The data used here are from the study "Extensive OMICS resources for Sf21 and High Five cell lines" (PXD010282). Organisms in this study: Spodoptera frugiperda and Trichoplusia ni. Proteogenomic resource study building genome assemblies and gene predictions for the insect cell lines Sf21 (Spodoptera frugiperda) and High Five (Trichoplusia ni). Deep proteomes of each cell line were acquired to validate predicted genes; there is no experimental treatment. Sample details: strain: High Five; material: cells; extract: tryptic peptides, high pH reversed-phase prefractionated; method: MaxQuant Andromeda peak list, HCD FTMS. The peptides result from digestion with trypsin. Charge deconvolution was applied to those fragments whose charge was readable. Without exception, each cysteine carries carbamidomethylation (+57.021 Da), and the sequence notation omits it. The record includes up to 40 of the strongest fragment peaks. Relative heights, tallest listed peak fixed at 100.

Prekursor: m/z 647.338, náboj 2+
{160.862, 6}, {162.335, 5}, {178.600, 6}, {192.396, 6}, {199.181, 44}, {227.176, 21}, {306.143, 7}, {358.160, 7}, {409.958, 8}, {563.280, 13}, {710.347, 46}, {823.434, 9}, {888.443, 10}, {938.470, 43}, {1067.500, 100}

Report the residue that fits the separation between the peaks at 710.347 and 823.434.
The gap is 113.087, which matches leucine or isoleucine (L/I), residue mass 113.084.

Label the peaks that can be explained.
199.18 [a2]; 227.18 [b2]; 358.16 [internal LED]; 563.28 [y5]; 710.35 [y6]; 823.43 [y7]; 1067.50 [y9]

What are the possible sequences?
LLEDLFSDVSR, probability 99%

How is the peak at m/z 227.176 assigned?
For m/z 227.176, the assignment is b2: the first 2 residues (LL), charge 1+.

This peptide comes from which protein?
Rapamycin-insensitive companion of mTOR (LOC113494981, A0A7E5VM20, Trichoplusia ni), residues 720 to 730.

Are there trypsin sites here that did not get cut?
None present.